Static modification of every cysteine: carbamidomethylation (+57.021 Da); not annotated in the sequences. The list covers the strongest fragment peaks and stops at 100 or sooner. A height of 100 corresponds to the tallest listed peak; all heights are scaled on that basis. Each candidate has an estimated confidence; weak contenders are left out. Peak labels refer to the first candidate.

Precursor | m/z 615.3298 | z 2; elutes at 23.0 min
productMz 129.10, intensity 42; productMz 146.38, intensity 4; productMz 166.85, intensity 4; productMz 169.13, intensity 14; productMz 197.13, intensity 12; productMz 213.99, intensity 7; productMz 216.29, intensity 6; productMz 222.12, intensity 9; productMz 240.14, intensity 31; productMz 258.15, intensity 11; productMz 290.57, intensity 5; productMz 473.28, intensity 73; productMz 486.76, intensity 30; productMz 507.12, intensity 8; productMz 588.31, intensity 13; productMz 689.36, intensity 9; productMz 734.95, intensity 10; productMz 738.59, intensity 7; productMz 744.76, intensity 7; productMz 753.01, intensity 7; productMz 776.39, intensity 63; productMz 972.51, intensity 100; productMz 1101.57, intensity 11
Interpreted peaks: 473.28: y4, 588.31: y5, 689.36: y6, 776.39: y7, 972.51: y9, 486.76: y9++, 1101.57: y10, 258.15: b2, 240.14: b2-H2O, 169.13: internal-PV-CO, 197.13: internal-PV
Candidate: KEPVSTN(deam)AVQR
Reliability: 95%
Lower-ranked matches: none close
Formula: C51H88N16O19
Mass error: +3.2 ppm
Source protein: Pseudouridylate synthase RPUSD4, mitochondrial (RPUSD4, Q96CM3)
Residues whose order the peaks leave open: P3-V4, A8-R11

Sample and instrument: Sample species: Homo sapiens. Cleavage enzyme: trypsin. The method of fragmentation was HCD.